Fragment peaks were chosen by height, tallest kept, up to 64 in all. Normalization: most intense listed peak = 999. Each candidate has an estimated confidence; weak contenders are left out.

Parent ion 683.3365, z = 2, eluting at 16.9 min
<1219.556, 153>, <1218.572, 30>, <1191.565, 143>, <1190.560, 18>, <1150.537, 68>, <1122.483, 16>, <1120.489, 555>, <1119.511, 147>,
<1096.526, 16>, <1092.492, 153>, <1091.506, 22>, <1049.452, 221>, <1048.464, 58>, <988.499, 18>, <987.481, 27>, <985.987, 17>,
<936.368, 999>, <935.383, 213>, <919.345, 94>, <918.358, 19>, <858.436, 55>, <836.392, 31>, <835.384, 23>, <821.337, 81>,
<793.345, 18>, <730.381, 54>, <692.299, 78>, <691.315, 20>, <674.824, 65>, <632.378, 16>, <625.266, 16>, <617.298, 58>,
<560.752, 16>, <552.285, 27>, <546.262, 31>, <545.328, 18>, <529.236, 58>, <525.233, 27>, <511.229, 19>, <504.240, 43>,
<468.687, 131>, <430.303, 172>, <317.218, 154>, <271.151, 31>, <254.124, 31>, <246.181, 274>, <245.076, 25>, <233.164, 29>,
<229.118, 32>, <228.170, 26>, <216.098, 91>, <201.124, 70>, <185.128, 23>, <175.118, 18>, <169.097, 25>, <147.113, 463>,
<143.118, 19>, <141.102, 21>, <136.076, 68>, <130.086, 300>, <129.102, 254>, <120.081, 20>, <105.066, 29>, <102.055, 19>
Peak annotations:
y1	147.113
y2	246.181
y3	317.218
y4	430.303
y5	545.328
b2	271.151
b4	529.236
b5	692.299
b6	821.337
b7	936.368
b7^2	468.687
b8	1049.452
b8^2	525.233
b9	1120.489
b9^2	560.752
b10	1219.556
y1-H2O	129.102
y1-NH3	130.086
y2-H2O	228.170
b2-NH3	254.124
b4-H2O	511.229
b7-H2O	918.358
b7-NH3	919.345
a6	793.345
a9	1092.492
a10	1191.565
p-NH3^2	674.824
internal IA	185.128
internal DI-CO	201.124
internal DI	229.118
internal ED	245.076
imm(E)	102.055
imm(Y)	136.076
Peptide candidates:
1. NRQ[+0.9840]EYEDIAVK, probability 0.85
2. N[+0.9840]RQEYEDIAVK, probability 0.10
Too few site-determining ions to place the modification firmly.
Mods: deamidation on Q3; Formula: C58H92N16O22; Error: +0.9 ppm; Explained intensity: 79%; Order taken from the database: N1-R2, Q3-E4

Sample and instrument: The digestion used trypsin. Note that the instrument was Q Exactive.